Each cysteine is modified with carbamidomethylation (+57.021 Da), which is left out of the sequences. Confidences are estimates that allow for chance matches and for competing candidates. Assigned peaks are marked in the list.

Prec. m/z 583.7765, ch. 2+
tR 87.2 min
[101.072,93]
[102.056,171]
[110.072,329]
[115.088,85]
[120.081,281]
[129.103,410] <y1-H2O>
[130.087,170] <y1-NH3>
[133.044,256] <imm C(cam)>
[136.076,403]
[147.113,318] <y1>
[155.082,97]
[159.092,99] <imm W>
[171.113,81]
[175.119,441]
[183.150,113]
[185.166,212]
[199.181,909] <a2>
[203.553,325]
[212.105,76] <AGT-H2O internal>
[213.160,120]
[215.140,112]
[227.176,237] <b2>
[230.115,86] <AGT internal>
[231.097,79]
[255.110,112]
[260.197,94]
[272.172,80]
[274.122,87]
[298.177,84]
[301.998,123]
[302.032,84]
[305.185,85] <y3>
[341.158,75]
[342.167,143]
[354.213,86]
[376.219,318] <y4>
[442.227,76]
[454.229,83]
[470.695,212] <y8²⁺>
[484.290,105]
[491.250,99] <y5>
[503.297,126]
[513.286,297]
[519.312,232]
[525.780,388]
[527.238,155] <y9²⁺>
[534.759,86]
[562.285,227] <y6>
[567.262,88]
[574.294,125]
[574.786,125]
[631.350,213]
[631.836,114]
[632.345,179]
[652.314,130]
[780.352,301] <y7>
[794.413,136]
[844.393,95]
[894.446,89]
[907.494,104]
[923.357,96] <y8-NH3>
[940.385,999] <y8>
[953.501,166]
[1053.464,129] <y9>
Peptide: LLCW[+31.9898]ADAGTK, probability 0.90
Elemental formula: C50H79N13O17S
Explained intensity: 43%
Cleavages seen: 8 of 9
Protein's organism: Homo sapiens

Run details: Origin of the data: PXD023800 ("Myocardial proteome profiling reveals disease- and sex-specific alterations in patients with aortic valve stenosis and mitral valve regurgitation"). Species sampled: Homo sapiens. Left ventricular myocardial biopsies from patients with aortic valve stenosis, mitral valve regurgitation and healthy donor hearts were profiled by label-free proteomics to find disease- and sex-specific protein changes. Individual samples were measured on an Orbitrap Fusion, and a pooled reference peptide mix from all groups was measured on a Q Exactive HF-X. Recorded for this sample: run type: pooled QC; method: Q Exactive HF-X, label-free data-dependent acquisition, unfractionated. The peptides come from proteins digested with trypsin. Frag. method: HCD.